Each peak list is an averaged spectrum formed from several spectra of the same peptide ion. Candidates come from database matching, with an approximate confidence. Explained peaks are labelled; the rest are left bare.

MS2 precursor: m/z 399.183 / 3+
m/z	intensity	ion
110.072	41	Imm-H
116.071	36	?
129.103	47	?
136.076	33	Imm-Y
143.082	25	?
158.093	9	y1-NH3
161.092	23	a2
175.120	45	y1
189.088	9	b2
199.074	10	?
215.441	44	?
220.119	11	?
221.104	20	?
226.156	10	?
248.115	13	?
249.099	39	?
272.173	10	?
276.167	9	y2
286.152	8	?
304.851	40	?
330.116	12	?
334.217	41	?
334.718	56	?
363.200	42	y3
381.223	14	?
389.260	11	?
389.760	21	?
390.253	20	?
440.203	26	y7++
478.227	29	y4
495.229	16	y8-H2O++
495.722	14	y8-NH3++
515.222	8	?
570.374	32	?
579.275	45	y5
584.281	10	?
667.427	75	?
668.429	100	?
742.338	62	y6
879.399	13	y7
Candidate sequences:
- STQHYTDSTR: 0.99
Protein: Multidrug resistance protein MdtF (mdtF, P37637)

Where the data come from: The sample was taken from Escherichia coli. The data were collected using HCD fragmentation.